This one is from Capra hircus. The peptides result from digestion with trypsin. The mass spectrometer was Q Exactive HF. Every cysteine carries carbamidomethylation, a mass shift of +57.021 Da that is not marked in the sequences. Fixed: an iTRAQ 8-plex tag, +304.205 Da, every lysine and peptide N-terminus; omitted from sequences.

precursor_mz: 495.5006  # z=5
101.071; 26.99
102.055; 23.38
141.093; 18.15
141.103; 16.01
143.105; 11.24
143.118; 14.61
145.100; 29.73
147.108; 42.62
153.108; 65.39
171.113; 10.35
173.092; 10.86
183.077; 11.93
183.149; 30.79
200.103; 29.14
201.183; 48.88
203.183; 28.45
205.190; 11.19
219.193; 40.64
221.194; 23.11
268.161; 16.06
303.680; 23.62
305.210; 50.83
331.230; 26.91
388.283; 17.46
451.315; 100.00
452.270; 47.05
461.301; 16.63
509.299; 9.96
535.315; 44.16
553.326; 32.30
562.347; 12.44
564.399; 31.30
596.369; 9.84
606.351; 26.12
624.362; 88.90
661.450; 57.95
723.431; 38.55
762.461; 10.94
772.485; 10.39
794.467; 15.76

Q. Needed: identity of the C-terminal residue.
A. K (lysine).

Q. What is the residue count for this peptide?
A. Length: 14 residues.

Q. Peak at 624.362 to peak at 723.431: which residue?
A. A gap of 99.069 fits valine (V), residue mass 99.068.

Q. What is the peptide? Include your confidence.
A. FTAVAQTDLKEPLK, 99%

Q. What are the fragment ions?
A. 101.071 (imm. Q) | 102.055 (imm. E) | 143.118 (internal-AV-CO) | 171.113 (internal-AV) | 173.092 (internal-TA) | 200.103 (internal-AQ) | 305.210 (cleaved tag) | 331.230 (y3++) | 451.315 (y1) | 535.315 (b2-H2O) | 553.326 (b2) | 562.347 (internal-KE) | 564.399 (y2) | 596.369 (a3) | 606.351 (b3-H2O) | 624.362 (b3) | 661.450 (y3) | 723.431 (b4) | 762.461 (internal-TDLK) | 772.485 (y4-H2O) | 794.467 (b5)

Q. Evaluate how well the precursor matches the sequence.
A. Error in ppm: -2.2 (calculated m/z 495.5017).

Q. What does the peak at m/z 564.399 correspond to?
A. The ion y2 accounts for m/z 564.399: the last 2 residues (LK), charge 1+.

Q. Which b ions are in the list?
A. b2, b3, b4 and b5.